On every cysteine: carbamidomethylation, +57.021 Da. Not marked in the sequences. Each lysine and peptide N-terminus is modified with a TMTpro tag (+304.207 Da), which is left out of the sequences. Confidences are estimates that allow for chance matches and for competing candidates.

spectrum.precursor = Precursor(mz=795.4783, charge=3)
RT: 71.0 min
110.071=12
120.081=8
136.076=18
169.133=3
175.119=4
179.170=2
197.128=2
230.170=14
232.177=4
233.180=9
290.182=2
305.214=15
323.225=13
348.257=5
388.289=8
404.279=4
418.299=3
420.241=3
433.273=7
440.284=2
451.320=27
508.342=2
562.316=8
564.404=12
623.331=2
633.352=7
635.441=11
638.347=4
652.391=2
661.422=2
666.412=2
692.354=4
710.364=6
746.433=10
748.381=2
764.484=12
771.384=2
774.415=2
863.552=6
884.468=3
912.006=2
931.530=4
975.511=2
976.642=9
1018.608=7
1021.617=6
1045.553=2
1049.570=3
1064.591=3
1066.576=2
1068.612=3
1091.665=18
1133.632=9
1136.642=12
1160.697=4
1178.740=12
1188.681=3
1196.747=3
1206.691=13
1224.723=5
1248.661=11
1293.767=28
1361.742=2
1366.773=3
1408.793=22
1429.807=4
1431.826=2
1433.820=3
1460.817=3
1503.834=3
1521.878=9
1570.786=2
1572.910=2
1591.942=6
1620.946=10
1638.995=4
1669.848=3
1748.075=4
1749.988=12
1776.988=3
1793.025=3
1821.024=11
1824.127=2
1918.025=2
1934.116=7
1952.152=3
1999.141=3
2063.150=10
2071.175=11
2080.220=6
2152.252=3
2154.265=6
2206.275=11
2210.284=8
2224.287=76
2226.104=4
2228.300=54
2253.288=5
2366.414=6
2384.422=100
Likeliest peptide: QEALKN(deam)DLVEALK - 0.99
Molecular formula: C88[13C]21H185N19[15N]6O32; Calculated monoisotopic mass: 2383.4144 Da; Mass error: -0.6 ppm; Matched intensity: 45%; From protein: F-actin-capping protein subunit beta (Capzb, Q5XI32); Position in protein: 255-267; Taxon: Rattus norvegicus
Peak identities: {"305.214": "tag ion", "433.273": "b1", "451.320": "y1", "562.316": "b2", "564.404": "y2", "633.352": "b3", "635.441": "y3", "661.422": "internal LKN(deam)", "746.433": "b4", "764.484": "y4", "863.552": "y5", "976.642": "y6", "1091.665": "y7", "1178.740": "b5", "1188.681": "y8-H2O", "1206.691": "y8", "1293.767": "b6", "1408.793": "b7", "1521.878": "b8", "1620.946": "b9", "1638.995": "y9", "1749.988": "b10", "1793.025": "a11", "1821.024": "b11", "1934.116": "b12", "1952.152": "y12", "2384.422": "precursor"}

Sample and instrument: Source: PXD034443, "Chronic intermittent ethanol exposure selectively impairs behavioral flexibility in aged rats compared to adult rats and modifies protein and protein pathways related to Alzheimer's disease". The specimen is from Rattus norvegicus. Sample details: material: hippocampus; time: aged (70 weeks old at start); tmt mix: ethanol gavage and water gavage rats; fraction: 24. The proteins had been digested by trypsin. Instrument for these spectra: Q Exactive HF.